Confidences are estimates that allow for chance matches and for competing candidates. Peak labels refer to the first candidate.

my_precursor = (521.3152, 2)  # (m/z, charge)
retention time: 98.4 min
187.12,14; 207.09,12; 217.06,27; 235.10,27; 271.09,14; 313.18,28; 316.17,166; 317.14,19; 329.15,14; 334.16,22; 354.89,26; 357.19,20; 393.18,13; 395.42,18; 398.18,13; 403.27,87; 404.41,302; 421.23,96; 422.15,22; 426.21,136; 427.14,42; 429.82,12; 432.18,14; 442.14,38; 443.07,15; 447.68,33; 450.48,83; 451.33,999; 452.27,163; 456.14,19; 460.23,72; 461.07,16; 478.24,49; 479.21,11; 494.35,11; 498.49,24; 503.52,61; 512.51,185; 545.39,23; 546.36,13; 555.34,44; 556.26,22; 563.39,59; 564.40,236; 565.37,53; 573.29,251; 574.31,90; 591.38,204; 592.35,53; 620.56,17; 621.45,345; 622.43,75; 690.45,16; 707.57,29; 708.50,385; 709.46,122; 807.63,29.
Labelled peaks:
b2-H2O	217.06
b2	235.10
b3-H2O	316.17
b3	334.16
y4++	354.89
b4-H2O	403.27
y5++	404.41
b4	421.23
b4 isotope	422.15
y1	451.33
y1 isotope	452.27
b5-H2O	460.23
b5-H2O isotope	461.07
b5	478.24
b5 isotope	479.21
p-H2O++	512.51
a6	563.39
y2	564.40
y2 isotope	565.37
b6-H2O	573.29
b6-H2O isotope	574.31
b6	591.38
b6 isotope	592.35
y3	621.45
y3 isotope	622.43
y4	708.50
y4 isotope	709.46
y5	807.63
Rank 1: FSVSGLK[+304.2071]
Match confidence: 99%
Chemical formula: C42[13C]7H81N9[15N]2O13; Monoisotopic mass: 1040.6191 Da; Error: -3.1 ppm; Matched intensity: 84%; Bond coverage: 5 of 6; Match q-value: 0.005; Neutral mass: 1040.616 Da; Order not shown by the fragments: F1-S2

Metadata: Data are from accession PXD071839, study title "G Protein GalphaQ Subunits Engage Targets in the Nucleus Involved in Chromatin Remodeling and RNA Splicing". The material is from Homo sapiens. Recorded for this sample: strain: HEK293A; material: cells; extract: streptavidin pulldown of biotinylated proteins; multiplexed conditions: Galphaq(Q209L)-TurboID, Galphaq(wild type)-TurboID, TurboID-CaaX control. Enzyme used for proteolysis: trypsin. Fragment spectra were generated by CID and measured on Orbitrap Fusion. Fragments were measured at unit resolution, so match them within 0.5 m/z.